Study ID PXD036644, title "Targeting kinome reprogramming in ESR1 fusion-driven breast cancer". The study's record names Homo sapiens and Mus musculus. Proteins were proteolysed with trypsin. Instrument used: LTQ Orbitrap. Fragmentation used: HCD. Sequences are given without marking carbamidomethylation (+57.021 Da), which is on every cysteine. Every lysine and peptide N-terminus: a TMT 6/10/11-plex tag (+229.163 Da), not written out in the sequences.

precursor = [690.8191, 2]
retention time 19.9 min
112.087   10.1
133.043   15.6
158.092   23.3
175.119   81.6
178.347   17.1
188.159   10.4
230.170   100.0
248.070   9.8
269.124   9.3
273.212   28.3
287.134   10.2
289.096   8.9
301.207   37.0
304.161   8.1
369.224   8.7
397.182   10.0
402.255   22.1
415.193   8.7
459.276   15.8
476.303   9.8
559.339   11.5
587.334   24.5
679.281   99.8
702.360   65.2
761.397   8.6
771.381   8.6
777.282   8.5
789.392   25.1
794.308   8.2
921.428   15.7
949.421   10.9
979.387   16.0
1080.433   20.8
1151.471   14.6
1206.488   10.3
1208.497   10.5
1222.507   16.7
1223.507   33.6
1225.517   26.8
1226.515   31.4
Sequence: ATGQDSCQER
Certainty: high
Next best: n/a
Modified residues: only the fixed ones
Chemical formula: C50[13C]4H90N17[15N]O22S
Intensity explained: 77%
Backbone bonds with an ion: 9 of 9
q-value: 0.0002
Source protein: Serine/threonine-protein kinase haspin (HASPIN, Q8TF76)
Precursor neutral mass: 1379.624 Da
Peak identities: 175.119 [y1] | 304.161 [y2] | 679.281 [y5] | 794.308 [y6] | 979.387 [y8] | 1080.433 [y9] | 301.207 [b1] | 402.255 [b2] | 459.276 [b3] | 587.334 [b4] | 702.360 [b5] | 789.392 [b6] | 949.421 [b7] | 158.092 [y1-17] | 287.134 [y2-17] | 415.193 [y3-17] | 777.282 [y6-17] | 771.381 [b6-18] | 273.212 [a1] | 559.339 [a4] | 761.397 [a6] | 921.428 [a7] | 248.070 [internal SC] | 289.096 [internal CQ] | 112.087 [R-17 immonium] | 133.043 [C(cam) immonium] | 230.170 [intact tag]